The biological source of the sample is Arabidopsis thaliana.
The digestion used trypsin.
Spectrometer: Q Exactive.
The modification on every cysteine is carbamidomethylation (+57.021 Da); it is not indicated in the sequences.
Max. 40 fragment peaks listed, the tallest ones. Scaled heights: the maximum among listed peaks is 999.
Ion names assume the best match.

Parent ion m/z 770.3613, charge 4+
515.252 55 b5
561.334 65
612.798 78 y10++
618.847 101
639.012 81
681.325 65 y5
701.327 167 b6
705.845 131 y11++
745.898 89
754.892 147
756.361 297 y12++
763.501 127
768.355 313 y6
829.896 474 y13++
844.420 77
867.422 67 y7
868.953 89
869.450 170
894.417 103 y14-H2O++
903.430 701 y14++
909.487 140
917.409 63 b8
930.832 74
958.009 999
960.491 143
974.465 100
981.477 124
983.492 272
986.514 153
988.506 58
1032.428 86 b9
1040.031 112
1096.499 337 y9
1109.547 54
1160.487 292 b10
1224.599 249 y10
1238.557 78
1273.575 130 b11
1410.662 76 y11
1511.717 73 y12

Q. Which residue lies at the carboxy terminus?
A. Lysine, written K.

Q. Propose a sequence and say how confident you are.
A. GKEEAWTDDQLFFTWKDNVSNYEQK
Confidence: 99%

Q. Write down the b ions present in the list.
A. b5, b6, b8, b9, b10 and b11.

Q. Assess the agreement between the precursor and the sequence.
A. The calculated m/z comes out at 770.3584, for an error of +3.8 ppm.

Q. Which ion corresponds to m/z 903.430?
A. m/z 903.430 represents y14++, namely the last 14 residues (FFTWKDNVSNYEQK), charge 2+.